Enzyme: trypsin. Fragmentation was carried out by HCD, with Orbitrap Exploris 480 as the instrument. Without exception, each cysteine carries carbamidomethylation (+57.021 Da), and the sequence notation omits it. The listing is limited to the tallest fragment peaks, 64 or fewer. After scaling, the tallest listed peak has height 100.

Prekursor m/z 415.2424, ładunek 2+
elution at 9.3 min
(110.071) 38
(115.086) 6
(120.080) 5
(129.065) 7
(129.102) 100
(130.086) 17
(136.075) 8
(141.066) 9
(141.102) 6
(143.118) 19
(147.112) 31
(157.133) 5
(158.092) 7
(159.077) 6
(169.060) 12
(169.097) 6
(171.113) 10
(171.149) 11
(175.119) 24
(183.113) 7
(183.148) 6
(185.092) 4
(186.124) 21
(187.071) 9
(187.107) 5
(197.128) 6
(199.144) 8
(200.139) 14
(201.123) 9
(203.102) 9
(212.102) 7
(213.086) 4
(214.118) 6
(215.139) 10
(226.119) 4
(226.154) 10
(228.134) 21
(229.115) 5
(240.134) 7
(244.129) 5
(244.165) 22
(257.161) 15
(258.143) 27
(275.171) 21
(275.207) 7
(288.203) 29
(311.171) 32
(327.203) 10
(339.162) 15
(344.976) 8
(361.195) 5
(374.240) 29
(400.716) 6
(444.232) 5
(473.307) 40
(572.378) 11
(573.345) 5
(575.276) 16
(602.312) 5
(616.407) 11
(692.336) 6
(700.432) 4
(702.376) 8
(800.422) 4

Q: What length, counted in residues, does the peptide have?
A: Residue count: 8.

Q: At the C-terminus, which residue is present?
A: The residue is lysine (K).

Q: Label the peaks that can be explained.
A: {"147.112": "y1 +K", "275.171": "y2 +Q", "374.240": "y3 +V", "473.307": "y4 +V", "572.378": "y5 +V", "700.432": "y7 +GA", "187.071": "b2 +EG", "129.102": "y1-H2O", "130.086": "y1-NH3", "257.161": "y2-H2O", "258.143": "y2-NH3", "169.060": "b2-H2O", "339.162": "b4-H2O", "159.077": "a2", "228.134": "internal GAV", "327.203": "internal VVQ"}

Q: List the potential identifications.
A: EGAVVVQK
How sure: very high, 99%

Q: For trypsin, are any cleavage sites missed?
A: There are none.